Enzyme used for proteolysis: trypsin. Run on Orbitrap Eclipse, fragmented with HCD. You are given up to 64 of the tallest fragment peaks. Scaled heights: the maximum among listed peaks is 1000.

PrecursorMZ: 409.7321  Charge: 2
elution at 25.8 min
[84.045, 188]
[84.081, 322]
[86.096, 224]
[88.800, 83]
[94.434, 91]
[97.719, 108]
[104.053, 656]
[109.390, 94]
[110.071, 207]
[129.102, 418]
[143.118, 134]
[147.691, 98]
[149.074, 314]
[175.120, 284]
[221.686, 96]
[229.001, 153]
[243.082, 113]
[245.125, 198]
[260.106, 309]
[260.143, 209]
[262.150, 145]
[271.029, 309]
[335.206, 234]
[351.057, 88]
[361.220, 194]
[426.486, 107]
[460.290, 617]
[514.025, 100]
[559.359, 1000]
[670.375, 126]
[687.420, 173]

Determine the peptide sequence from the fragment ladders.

Precursor: m/z 409.7321; charge: 2+; neutral mass: 817.450 Da.

y series, read from the C-terminus, starting from water plus a proton (19.018):
y1 175.120: +156.102 = R
y2 262.150: +87.030 = S
y3 361.220: +99.070 = V
y4 460.290: +99.070 = V
y5 559.359: +99.069 = V
y6 687.420: +128.061 = Q
MH+ exceeds the last y ion by 131.04, corresponding to M

The peptide comes out as MQVVVSR, calculated mass 817.448 Da.

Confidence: confident
Assigned peaks: imm. Q-NH3 84.05, imm. M 104.05, y1 175.12, b2-NH3 243.08, y2-NH3 245.13, b2 260.11, y2 262.15, y6-H2O 2+ 335.21, y3 361.22, y4 460.29, y5 559.36, y6 687.42